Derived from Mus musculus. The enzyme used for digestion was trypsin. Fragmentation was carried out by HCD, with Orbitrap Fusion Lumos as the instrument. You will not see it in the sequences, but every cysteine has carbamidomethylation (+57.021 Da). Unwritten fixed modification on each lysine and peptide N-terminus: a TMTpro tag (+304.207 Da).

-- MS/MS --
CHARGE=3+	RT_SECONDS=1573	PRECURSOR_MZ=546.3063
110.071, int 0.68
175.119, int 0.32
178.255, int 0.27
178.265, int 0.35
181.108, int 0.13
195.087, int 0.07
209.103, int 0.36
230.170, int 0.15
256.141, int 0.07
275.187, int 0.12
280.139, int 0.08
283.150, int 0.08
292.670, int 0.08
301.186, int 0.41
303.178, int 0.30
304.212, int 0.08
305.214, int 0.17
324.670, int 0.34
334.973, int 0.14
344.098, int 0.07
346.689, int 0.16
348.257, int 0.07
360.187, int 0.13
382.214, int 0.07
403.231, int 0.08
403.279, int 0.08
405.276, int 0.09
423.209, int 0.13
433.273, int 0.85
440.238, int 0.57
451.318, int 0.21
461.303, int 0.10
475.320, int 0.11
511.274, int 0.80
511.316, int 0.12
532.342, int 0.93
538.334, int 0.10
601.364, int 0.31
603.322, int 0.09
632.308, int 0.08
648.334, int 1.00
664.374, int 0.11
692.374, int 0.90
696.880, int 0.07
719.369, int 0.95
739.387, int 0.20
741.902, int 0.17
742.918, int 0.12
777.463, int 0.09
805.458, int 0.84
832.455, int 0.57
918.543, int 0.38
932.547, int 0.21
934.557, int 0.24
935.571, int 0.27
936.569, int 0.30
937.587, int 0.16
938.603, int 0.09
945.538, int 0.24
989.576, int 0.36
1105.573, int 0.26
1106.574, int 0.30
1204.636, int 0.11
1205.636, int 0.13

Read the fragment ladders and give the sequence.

The precursor m/z of 546.3063 at charge 3+ translates to a neutral mass of 1635.897 Da.

y ions: C-terminus first, starting mass water plus a proton (19.018):
y1 175.119: +156.101 = R
y ion 303.178: +128.059 = maybe Q, or A + G; order not shown
y ion 440.238: +137.060 = H
y ion 511.274: +71.036 = A
y ion 648.334: +137.060 = H
y ion 719.369: +71.035 = A
y ion 832.455: +113.086 = L/I
y ion 945.538: +113.083 = L/I
y ion 1105.573: +160.035 = C(+57.02)
y ion 1204.636: +99.063 = V
Last y -> MH+ (whole peptide): 432.27 = Q with the terminal +304.21

Starting from a proton (1.007), the b series reads from the N-terminus:
b1 433.273: +432.266 = Q with the terminal +304.21
b2 532.342: +99.069 = V
b3 692.374: +160.032 = C(+57.02)
b4 805.458: +113.084 = L/I
b5 918.543: +113.085 = L/I
b6 989.576: +71.033 = A

These steps get as far as QVCLLAHAH<128.059>R, leaving the gaps open. Leu and Ile weigh the same, so both are written L.

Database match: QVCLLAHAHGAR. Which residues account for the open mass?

128.059 Da is GA, whose residues add up to 128.059.
Calculated mass 1635.895 Da; observed 1635.897 Da.

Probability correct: 99%
Ion assignments: 110.071 H immonium, 175.119 y1, 181.108 internal AH-CO, 195.087 internal HG, 209.103 internal AH, 256.141 y5²⁺, 280.139 internal AHA, 303.178 y3, 305.214 tag ion, 324.670 y6²⁺, 360.187 y7²⁺, 405.276 a1, 423.209 y4-NH3, 433.273 b1, 440.238 y4, 511.274 y5, 532.342 b2, 648.334 y6, 664.374 a3, 692.374 b3, 719.369 y7, 777.463 a4, 805.458 b4, 832.455 y8, 918.543 b5, 945.538 y9, 989.576 b6, 1105.573 y10, 1106.574 y10 isotope, 1204.636 y11, 1205.636 y11 isotope